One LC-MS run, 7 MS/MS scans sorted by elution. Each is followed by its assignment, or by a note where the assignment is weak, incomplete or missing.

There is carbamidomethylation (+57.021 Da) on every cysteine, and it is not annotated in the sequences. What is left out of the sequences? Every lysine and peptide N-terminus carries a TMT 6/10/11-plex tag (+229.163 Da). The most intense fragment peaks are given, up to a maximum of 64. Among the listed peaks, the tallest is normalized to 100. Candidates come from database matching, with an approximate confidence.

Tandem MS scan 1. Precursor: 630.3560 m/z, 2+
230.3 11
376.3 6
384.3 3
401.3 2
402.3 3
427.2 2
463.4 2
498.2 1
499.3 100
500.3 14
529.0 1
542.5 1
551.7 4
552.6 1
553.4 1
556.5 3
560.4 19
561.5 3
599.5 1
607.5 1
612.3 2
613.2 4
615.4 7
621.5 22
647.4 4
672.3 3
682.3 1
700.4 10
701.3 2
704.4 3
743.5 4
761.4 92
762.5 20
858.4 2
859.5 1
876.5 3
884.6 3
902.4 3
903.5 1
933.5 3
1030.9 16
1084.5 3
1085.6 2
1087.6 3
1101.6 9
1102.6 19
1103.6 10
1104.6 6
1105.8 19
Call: no peptide assigned
Observed mass: 1258.697 Da

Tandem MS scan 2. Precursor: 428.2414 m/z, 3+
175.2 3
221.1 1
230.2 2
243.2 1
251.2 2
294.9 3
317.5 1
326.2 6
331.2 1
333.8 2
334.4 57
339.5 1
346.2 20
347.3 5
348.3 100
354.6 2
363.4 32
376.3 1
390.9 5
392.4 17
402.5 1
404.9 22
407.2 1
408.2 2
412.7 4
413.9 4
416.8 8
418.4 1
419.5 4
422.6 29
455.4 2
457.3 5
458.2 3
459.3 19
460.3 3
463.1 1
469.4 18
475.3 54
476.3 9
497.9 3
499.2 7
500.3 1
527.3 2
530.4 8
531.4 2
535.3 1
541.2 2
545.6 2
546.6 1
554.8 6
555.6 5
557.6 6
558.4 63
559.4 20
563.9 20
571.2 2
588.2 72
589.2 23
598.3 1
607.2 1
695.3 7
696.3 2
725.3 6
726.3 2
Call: TQVHLEGNR
ID confidence: secure
Precursor error: +2.4 ppm; Intensity explained: 73%; From protein: Protein sidekick-2 (SDK2, Q58EX2); Observed mass: 1281.702 Da; Order taken from the database: T1-Q2
Fragment ions: 175.2 is y1, 294.9 is y5 2+, 346.2 is y3, 348.3 is b4 2+, 363.4 is y6 2+, 404.9 is b5 2+, 412.7 is y7 2+, 422.6 is prec-H2O 3+, 459.3 is b2, 469.4 is b6 2+, 475.3 is y4, 476.3 is y4 iso1, 497.9 is b7 2+, 530.4 is a3, 554.8 is b8 2+, 558.4 is b3, 559.4 is b3 iso1, 571.2 is y5-NH3, 588.2 is y5, 589.2 is y5 iso1, 695.3 is b4, 696.3 is b4 iso1, 725.3 is y6, 726.3 is y6 iso1

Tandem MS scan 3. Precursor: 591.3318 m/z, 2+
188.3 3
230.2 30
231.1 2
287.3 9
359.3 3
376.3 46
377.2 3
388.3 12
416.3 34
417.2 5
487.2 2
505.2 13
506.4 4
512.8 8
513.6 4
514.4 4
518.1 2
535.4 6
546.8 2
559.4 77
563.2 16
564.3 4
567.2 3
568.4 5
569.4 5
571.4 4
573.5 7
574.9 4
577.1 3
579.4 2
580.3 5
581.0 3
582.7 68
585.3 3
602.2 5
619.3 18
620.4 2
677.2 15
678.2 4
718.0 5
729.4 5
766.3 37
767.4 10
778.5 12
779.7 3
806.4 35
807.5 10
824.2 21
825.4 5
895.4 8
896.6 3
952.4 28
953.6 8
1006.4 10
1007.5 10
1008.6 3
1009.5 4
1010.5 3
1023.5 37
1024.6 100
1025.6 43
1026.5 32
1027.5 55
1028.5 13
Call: unidentified
Observed mass: 1180.649 Da

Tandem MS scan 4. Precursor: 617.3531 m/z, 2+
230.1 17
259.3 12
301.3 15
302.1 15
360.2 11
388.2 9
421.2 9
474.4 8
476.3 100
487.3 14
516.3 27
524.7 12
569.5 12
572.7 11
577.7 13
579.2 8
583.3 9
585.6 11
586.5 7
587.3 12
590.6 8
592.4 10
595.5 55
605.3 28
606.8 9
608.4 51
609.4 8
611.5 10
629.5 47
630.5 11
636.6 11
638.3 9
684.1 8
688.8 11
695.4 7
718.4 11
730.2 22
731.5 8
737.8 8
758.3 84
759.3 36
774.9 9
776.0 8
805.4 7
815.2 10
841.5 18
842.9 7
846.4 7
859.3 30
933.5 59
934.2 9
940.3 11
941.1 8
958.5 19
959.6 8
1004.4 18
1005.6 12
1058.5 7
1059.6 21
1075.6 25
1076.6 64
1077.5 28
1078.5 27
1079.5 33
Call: ASQLETVTR
ID confidence: secure
Precursor error: -0.9 ppm; Intensity explained: 49%; From protein: Pecanex-like protein 1 (PCNX1, Q96RV3); Observed mass: 1232.692 Da; Order taken from the database: none
Fragment ions: 301.3 is b1, 360.2 is a2, 388.2 is b2, 476.3 is y4, 516.3 is b3, 587.3 is y5-H2O, 605.3 is y5, 608.4 is prec-H2O 2+, 629.5 is b4, 630.5 is b4 iso1, 718.4 is y6, 758.3 is b5, 759.3 is b5 iso1, 841.5 is b6-H2O, 846.4 is y7, 859.3 is b6, 933.5 is y8, 958.5 is b7, 959.6 is b7 iso1, 1059.6 is b8

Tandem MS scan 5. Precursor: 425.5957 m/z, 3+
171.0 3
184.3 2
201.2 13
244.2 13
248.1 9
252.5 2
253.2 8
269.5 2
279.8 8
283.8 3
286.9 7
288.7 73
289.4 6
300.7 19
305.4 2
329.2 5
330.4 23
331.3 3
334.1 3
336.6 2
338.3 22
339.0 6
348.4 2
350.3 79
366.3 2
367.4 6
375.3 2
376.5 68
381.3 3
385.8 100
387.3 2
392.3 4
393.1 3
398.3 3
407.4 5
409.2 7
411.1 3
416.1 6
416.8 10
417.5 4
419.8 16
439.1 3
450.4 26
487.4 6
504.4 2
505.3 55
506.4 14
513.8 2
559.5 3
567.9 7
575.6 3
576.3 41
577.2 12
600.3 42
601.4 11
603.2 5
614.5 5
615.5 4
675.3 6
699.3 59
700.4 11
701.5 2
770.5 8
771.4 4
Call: QEIVAEK
ID confidence: probable
Precursor error: +0.4 ppm; Intensity explained: 77%; From protein: Coronin-1C (CORO1C, Q9ULV4); Observed mass: 1273.765 Da; Order taken from the database: Q1-I3
Fragment ions: 244.2 is b2 2+ or y2-H2O 2+, 253.2 is y2 2+, 288.7 is y3 2+, 300.7 is b3 2+, 338.3 is y4 2+, 350.3 is b4 2+, 376.5 is y1, 385.8 is b5 2+, 419.8 is prec-H2O 3+, 450.4 is b6 2+ or y6-H2O 2+, 505.3 is y2, 506.4 is y2 iso1, 576.3 is y3, 577.2 is y3 iso1, 600.3 is b3, 601.4 is b3 iso1, 675.3 is y4, 699.3 is b4, 700.4 is b4 iso1, 770.5 is b5, 771.4 is b5 iso1

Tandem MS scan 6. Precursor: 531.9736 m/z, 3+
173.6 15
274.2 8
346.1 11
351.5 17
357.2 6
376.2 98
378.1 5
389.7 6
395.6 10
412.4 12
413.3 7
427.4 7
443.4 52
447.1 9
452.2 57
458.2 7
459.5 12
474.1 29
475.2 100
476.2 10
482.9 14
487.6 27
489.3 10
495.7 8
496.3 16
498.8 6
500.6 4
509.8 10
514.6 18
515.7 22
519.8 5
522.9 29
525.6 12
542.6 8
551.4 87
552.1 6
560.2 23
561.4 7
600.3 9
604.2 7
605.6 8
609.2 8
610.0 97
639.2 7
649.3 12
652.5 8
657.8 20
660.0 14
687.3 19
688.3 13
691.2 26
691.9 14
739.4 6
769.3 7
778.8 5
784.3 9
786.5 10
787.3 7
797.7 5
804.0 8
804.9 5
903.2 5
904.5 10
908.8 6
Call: unknown
Observed mass: 1592.899 Da

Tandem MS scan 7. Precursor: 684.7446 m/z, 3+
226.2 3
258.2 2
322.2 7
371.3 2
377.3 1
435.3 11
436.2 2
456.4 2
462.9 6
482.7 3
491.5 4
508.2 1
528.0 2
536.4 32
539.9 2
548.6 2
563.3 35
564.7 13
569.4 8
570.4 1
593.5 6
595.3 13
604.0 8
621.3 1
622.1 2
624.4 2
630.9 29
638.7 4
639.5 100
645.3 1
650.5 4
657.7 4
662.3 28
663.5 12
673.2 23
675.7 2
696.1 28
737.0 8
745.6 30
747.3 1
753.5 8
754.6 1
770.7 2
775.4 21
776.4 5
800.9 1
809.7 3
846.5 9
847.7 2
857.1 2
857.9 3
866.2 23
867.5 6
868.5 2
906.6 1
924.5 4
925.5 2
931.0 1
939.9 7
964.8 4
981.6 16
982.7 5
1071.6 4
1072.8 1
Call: LIILANGGPQALVQIM(+15.99)R
ID confidence: secure
Precursor error: -0.4 ppm; Intensity explained: 78%; From protein: Junction plakoglobin (JUP, P14923); Observed mass: 2051.212 Da; Order taken from the database: L1-I3, L4-A5, M16-R17
Fragment ions: 322.2 is y2, 435.3 is y3, 436.2 is y3 iso1, 491.5 is b8 2+, 536.4 is y9 2+, 539.9 is b9 2+, 563.3 is y4, 564.7 is y10 2+, 569.4 is b3, 570.4 is b3 iso1, 593.5 is y11 2+, 595.3 is b10-H2O 2+ or b10-NH3 2+, 604.0 is b10 2+, 639.5 is b11 2+, 650.5 is y12 2+, 662.3 is y5, 663.5 is y5 iso1, 696.1 is b12 2+, 745.6 is b13 2+, 753.5 is b5, 754.6 is b5 iso1, 775.4 is y6, 776.4 is y6 iso1, 809.7 is b14 2+, 846.5 is y7, 866.2 is b15 2+, 867.5 is b6, 868.5 is b6 iso1, 924.5 is b7, 925.5 is b7 iso1, 981.6 is b8, 982.7 is b8 iso1, 1071.6 is y9, 1072.8 is y9 iso1

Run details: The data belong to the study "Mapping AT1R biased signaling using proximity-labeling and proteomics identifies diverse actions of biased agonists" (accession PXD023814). The sample was taken from Homo sapiens. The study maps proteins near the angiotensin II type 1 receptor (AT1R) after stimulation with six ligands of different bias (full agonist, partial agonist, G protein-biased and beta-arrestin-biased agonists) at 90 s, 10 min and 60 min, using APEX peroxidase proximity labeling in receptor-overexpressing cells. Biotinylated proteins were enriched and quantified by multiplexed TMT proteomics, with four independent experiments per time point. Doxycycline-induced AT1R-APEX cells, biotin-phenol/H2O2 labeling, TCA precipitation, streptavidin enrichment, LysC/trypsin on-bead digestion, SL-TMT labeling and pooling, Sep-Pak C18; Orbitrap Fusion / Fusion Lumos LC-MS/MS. Proteolysis was carried out with trypsin. The fragments were produced by CID. The fragment scans are low resolution (about ±0.5 m/z).